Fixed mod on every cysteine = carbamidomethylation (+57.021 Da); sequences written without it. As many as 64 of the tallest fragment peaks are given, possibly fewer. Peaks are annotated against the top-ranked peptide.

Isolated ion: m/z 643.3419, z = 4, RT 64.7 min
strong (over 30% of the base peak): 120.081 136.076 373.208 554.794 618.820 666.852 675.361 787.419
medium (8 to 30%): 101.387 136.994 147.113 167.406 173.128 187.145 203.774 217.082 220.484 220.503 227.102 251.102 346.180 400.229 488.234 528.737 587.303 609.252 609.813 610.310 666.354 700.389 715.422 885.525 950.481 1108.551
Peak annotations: 147.113 [y1], 373.208 [y3], 488.234 [y4], 587.303 [y5], 700.389 [y6], 787.419 [y7], 950.481 [y8], 1108.551 [y10], 554.794 [b10^2], 618.820 [b11^2], 675.361 [b12^2], 609.813 [b11-H2O^2], 610.310 [b11-NH3^2], 666.354 [b12-H2O^2], 666.852 [b12-NH3^2], 227.102 [internal PE], 251.102 [internal YS], 136.076 [immonium Y]
ID: QNSKDIHTLAQLISAYSLVDPEK [very high]
Mods: none; Share of listed intensity explained: 66%; Cleavages seen: 11 of 22; Protein: Signal recognition particle subunit SRP72 (Srp72, F8VQC1); Residues: 476-498; Order not shown by the fragments: Q1-A10, S14-A15, P21-E22

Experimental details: Sample from Mus musculus. Sample details: strain: E14 mouse embryonic stem cells; material: cell lysate; genotype: stable expression of human PADI4; extract: cyclic peptide pull-down. Digested with trypsin. MS instrument: Q Exactive | fragmentation: HCD.